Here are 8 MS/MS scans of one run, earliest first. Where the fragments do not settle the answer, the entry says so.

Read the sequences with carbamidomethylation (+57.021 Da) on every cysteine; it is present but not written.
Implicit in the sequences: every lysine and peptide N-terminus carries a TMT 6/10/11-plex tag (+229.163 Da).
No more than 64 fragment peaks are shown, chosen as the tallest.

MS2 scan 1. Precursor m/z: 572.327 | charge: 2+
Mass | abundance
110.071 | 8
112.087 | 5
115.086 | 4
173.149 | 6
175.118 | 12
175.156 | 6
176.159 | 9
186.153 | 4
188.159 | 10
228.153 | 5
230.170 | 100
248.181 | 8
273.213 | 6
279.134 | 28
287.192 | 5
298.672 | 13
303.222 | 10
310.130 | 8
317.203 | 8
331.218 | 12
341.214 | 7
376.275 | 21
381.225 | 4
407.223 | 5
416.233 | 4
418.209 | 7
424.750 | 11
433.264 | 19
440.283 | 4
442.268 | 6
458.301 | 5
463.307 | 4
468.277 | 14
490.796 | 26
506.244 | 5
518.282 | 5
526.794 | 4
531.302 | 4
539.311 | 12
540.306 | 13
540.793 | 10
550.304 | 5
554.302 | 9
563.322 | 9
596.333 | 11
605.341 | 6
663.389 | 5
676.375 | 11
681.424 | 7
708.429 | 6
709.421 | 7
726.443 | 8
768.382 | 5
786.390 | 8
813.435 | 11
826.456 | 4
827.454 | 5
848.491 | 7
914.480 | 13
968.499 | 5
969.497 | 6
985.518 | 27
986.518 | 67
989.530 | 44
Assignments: y1 +R at 175.12 | y4 +HRH at 605.34 | y6 +HA at 813.44 | y6^2+ at 407.22 | b1 +T at 331.22 | b2 +H at 468.28 | b3 +A at 539.31 | b4 +H at 676.38 | a1 at 303.22 | a2 at 440.28 | precursor-H2O^2+ at 563.32 | imm H at 110.07 | imm R-NH3 at 112.09 | cleaved tag at 230.17
Rank 1: THAHRHR
Chance of being right: 50%
Other possibilities: n/a
Precursor neutral mass: 1142.639 Da

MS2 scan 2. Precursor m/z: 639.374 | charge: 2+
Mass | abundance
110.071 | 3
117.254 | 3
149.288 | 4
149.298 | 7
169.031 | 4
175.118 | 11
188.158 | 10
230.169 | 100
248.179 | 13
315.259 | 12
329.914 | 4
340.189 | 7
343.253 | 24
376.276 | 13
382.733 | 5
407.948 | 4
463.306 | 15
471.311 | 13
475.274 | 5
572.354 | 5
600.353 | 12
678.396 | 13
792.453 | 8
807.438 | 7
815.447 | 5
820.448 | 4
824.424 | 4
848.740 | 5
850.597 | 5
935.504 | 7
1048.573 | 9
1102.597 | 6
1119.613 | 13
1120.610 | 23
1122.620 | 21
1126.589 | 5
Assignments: y1 +K at 376.28 | y2 +S at 463.31 | y4 +SQ at 678.40 | y5 +E at 807.44 | y6 +Q at 935.50 | b1 +L at 343.25 | b2 +Q at 471.31 | b3 +E at 600.35 | b5 +SQ at 815.45 | a1 at 315.26 | a3 at 572.35 | cleaved tag at 230.17
Rank 1: LQESQSK
Chance of being right: 70%
Other possibilities: IQESQSK (5%)
The I/L forms fit the peaks equally well.
Precursor neutral mass: 1276.733 Da

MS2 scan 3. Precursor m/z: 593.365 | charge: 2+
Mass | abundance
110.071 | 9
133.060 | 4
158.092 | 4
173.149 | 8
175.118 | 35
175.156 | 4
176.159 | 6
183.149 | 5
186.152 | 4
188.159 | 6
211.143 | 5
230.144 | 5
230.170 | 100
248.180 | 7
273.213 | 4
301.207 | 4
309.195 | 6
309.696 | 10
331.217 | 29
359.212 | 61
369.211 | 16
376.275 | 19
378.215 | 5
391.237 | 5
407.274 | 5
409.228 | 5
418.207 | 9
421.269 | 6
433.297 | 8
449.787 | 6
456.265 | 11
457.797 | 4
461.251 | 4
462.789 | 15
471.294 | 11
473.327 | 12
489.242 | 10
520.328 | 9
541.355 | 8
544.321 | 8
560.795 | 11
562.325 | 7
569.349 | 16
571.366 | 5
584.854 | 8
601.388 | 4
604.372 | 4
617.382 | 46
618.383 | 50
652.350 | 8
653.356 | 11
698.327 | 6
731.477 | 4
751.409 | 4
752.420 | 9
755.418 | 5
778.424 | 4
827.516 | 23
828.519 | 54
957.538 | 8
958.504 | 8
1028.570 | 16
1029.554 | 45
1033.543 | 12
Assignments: y1 +K at 376.28 | y2 +G at 433.30 | y3 +S at 520.33 | y4 +P at 617.38 | y4^2+ at 309.20 | y6 +PL at 827.52 | b1 +E at 359.21 | b2 +P at 456.27 | b3 +L at 569.35 | a1 at 331.22 | a3 at 541.36 | precursor-NH3^2+ at 584.85 | cleaved tag at 230.17
Rank 1: EPLPSGK
Chance of being right: 80%
Other possibilities: n/a
Precursor neutral mass: 1184.715 Da

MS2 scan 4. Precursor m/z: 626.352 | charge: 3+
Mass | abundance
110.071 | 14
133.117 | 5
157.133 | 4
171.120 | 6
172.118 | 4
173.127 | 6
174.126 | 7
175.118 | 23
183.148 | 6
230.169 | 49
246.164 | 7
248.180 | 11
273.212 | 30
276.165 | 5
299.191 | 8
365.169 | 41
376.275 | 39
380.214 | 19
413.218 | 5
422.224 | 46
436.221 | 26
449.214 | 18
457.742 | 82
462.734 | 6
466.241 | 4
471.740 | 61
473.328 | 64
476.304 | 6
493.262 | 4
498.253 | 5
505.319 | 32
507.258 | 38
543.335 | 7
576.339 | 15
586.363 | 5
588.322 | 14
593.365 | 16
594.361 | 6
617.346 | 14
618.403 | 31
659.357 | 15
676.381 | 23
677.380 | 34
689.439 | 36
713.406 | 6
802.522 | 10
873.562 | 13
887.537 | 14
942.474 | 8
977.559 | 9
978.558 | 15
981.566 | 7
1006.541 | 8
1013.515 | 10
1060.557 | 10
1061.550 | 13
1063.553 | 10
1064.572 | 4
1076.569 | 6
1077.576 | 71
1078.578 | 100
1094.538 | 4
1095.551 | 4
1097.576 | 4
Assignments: no assignments
Rank 1: no peptide assigned
Precursor neutral mass: 1876.034 Da

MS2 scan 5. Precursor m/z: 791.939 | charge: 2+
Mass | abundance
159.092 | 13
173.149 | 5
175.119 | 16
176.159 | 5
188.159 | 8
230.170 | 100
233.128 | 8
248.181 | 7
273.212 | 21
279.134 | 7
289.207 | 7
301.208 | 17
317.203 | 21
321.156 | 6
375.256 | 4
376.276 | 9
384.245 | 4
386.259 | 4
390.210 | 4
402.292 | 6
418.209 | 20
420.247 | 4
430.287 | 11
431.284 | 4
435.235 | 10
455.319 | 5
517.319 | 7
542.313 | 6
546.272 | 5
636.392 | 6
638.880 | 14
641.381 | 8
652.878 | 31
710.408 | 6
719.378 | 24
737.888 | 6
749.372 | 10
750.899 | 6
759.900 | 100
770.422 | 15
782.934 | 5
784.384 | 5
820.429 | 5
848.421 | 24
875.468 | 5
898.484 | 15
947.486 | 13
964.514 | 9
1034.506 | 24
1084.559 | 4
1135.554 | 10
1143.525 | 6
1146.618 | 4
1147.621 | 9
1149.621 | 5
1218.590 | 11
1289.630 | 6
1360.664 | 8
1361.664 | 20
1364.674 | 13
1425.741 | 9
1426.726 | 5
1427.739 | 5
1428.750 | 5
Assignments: no assignments
Rank 1: not identified
Precursor neutral mass: 1581.863 Da

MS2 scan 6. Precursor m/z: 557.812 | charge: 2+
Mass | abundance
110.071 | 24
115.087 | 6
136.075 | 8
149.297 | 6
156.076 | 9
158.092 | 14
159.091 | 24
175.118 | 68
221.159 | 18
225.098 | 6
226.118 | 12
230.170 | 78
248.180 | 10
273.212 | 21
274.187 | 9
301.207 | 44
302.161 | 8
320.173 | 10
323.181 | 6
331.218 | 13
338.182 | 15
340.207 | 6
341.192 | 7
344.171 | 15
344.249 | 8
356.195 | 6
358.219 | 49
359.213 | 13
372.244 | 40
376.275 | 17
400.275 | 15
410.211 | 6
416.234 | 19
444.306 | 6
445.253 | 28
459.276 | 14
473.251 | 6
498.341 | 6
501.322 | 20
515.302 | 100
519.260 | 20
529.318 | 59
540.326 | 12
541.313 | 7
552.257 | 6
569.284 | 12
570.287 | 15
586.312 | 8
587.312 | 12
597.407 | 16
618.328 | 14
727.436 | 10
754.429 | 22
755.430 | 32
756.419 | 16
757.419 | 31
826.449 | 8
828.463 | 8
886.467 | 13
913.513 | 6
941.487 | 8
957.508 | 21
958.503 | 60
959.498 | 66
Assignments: y1 +R at 175.12 | y4 +PQW at 586.31 | y6 +GL at 756.42 | b1 +E at 359.21 | b2 +G at 416.23 | b3 +L at 529.32 | b5 +PQ at 754.43 | y1-NH3 at 158.09 | y2-NH3 at 344.17 | y4-NH3 at 569.28 | a1 at 331.22 | a3 at 501.32 | imm W at 159.09 | cleaved tag at 230.17
Rank 1: EGLPQWR
Chance of being right: 70%
Other possibilities: n/a
Precursor neutral mass: 1113.609 Da

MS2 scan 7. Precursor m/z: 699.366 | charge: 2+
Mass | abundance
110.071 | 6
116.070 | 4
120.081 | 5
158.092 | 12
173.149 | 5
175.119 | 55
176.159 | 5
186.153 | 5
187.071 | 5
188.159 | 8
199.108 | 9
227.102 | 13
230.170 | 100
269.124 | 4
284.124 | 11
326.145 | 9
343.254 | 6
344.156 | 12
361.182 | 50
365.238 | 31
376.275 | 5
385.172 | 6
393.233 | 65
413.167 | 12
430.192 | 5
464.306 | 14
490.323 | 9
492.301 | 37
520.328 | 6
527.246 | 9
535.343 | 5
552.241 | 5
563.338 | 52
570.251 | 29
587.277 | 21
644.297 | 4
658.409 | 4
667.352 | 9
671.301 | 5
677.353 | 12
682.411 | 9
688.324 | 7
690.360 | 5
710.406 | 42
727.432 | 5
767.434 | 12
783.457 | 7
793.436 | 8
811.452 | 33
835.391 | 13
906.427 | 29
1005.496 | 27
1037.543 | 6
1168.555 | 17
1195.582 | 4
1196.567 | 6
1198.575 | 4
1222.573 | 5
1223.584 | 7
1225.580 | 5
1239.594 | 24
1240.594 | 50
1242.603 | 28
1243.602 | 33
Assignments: no assignments
Rank 1: no reliable match
Precursor neutral mass: 1396.717 Da

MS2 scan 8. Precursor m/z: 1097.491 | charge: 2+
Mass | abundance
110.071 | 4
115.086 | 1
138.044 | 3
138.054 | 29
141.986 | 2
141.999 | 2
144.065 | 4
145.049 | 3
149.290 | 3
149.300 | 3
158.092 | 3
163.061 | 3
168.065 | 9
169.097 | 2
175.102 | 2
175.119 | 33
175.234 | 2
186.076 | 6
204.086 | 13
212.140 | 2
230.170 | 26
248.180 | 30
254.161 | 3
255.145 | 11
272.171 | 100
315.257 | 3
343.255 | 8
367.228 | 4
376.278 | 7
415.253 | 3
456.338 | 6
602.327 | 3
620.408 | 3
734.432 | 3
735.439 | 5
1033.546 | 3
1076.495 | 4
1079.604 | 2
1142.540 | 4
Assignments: no assignments
Rank 1: unidentified
Precursor neutral mass: 2192.967 Da

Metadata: Organisms in this study: Homo sapiens and Mus musculus. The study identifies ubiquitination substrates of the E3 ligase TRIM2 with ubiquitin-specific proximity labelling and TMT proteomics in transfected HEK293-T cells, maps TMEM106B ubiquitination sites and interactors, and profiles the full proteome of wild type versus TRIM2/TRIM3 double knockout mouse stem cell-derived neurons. Recorded for this sample: method: TMT isobaric labelling, high pH reversed-phase fractionation, nanoLC-MS/MS DDA; fraction: fraction 10. Enzyme used for proteolysis: trypsin. Fragmentation: HCD.